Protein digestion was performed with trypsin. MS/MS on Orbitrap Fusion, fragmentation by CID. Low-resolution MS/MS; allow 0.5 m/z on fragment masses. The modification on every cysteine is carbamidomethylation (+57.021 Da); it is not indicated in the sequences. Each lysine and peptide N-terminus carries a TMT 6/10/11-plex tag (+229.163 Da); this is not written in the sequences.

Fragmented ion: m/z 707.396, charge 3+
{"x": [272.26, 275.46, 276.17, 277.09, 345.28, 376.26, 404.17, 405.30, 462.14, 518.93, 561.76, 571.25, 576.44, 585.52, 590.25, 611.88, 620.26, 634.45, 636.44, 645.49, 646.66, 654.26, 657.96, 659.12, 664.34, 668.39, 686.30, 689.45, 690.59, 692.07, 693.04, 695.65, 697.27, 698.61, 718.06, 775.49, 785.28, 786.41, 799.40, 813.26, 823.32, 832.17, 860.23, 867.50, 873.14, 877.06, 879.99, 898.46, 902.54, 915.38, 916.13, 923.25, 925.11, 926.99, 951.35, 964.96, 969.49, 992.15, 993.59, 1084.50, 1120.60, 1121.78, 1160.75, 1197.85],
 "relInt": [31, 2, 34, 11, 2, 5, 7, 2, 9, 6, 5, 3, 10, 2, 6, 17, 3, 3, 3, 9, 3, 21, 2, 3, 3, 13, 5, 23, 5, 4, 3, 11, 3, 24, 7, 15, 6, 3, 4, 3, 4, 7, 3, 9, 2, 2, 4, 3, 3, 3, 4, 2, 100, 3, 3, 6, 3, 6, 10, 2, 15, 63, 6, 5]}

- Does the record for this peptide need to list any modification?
  No modification to report.

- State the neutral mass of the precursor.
  2119.166 Da, the result of (m/z minus 1.00728) times 3.

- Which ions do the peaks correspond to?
  y2 (272.26), y5 (571.25), y6 (686.30), y7 (785.28), y8 (898.46), y9 (969.49), y10 (1084.50), b4 (590.25), b5 (689.45), b7²⁺ (462.14), b9²⁺ (576.44), b10²⁺ (611.88), b12²⁺ (718.06), b13²⁺ (775.49), b15²⁺ (867.50), b16²⁺ (925.11), b5 iso1 (690.59)

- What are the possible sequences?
    AAFAVPHLDAIVDLADPR (0.99)

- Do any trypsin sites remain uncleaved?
  It has none.

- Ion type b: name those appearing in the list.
  b4, b5, b7, b9, b10, b12, b13, b15 and b16.

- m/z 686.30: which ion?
  m/z 686.30 corresponds to y6, i.e. the last 6 residues (DLADPR), charge 1+.